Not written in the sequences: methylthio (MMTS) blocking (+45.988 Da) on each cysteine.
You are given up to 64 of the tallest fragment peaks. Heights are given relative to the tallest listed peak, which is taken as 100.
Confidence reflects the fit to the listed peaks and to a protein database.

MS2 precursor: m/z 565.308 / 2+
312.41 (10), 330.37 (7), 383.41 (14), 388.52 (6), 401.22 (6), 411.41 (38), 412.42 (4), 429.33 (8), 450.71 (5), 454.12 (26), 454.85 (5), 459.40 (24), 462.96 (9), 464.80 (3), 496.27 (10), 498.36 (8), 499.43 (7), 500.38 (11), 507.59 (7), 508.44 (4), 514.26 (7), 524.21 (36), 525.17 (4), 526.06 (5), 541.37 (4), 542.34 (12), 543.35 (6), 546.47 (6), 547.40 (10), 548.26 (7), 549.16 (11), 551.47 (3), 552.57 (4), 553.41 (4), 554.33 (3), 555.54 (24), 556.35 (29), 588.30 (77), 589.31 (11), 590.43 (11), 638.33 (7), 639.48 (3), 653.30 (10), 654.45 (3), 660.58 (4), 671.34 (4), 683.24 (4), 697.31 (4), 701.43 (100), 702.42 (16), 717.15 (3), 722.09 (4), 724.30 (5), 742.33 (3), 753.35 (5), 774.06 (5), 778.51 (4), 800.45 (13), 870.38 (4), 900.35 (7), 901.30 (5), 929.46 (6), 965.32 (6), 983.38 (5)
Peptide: EAEVIEAQIK, probability 99%
Elemental formula: C49H84N12O18
Theoretical neutral mass: 1128.6027 Da
Share of listed intensity explained: 58%
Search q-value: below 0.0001
Neutral mass: 1128.601 Da
Fragment matches: 701.43 y6+; 588.30 y5+; 411.41 b4-H2O+; 524.21 b5-H2O+; 556.35 parent-H2O++; 459.40 y4+; 702.42 y6+ iso1; 800.45 y7+; 542.34 b5+; 589.31 y5+ iso1; 653.30 b6-H2O+; 429.33 b4+; 929.46 y8+; 543.35 b5+ iso1; 401.22 a4+; 724.30 b7-H2O+; 412.42 b4-H2O+ iso1; 525.17 b5-H2O+ iso1; 671.34 b6+; 870.38 b8+; 654.45 b6-H2O+ iso1; 742.33 b7+

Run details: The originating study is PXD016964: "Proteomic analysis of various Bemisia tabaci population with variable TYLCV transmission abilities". In terms of species, the sample is from Bemisia tabaci. Experimental condition: material: whole adult insects; medium: cotton seedlings. The digesting enzyme was trypsin. Recorded on LTQ Orbitrap Velos. The fragment scans are low resolution (about ±0.5 m/z).